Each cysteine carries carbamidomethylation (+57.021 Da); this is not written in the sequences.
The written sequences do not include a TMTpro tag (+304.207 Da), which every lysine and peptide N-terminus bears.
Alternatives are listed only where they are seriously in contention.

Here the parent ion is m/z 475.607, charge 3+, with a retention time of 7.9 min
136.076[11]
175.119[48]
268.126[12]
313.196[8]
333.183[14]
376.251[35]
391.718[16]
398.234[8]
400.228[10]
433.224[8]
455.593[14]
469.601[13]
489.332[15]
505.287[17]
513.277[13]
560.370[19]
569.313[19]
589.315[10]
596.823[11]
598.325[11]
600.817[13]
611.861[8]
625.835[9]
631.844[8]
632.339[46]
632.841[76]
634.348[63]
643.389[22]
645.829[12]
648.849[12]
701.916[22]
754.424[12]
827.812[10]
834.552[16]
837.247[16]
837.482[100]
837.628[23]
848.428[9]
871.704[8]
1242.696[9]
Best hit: ALAAELNQLR with a sodium ion in place of a proton (+21.982 Da) (unlocalised) (0.90)
Taxon: Homo sapiens
Interpreted peaks: 175.12 is y1; 376.25 is b1; 433.22 is y7^2; 469.60 is parent-H2O^3; 489.33 is b2; 513.28 is y4-NH3; 560.37 is b3; 643.39 is y5; 848.43 is y7-NH3

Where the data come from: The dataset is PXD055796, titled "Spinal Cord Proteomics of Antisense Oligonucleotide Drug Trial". This sample is of Homo sapiens origin. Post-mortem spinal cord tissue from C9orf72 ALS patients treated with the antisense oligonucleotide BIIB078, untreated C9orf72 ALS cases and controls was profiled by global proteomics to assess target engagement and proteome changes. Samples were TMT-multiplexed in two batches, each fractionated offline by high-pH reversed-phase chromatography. Conditions of this sample: run type: fraction series; material: spinal cord tissue; extract: high-pH reversed-phase peptide fraction; fraction: 87. Proteins were subjected to digestion with trypsin. MS instrument: Orbitrap Astral | fragmentation: HCD.